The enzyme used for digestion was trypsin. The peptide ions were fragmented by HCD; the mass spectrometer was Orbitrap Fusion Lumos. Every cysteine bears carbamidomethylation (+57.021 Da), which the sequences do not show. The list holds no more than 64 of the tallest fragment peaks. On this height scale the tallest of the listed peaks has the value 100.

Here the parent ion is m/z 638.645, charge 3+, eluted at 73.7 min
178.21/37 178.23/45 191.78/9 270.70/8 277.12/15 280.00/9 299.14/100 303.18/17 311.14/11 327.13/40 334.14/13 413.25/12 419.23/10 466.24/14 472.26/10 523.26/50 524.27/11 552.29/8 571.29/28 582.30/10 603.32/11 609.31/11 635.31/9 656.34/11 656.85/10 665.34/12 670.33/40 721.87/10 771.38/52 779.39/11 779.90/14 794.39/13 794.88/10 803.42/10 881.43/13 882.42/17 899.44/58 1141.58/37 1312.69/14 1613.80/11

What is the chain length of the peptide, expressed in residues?
15 residues.

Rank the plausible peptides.
YYFEGIK[GG]QTFGYGAR
Certainty: firm
Could also be: n/a

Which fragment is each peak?
299.14 [a2] | 899.44 [y8] | 771.38 [y7] | 523.26 [y5] | 670.33 [y6] | 327.13 [b2] | 1141.58 [y9] | 571.29 [y9 2+] | 303.18 [y3] | 277.12 [FE internal] | 466.24 [y4] | 334.14 [FEG internal] | 881.43 [y8-H2O] | 794.39 [y13 2+] | 413.25 [GIK[GG] internal] | 311.14 [YF internal]

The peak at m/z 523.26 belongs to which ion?
The signal at m/z 523.26 corresponds to y5, namely the last 5 residues (GYGAR), charge 1+.

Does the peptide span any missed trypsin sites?
Count: 0.

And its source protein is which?
Activator of 90 kDa heat shock protein ATPase homolog 1 (AHSA1, O95433), residues 322 to 336.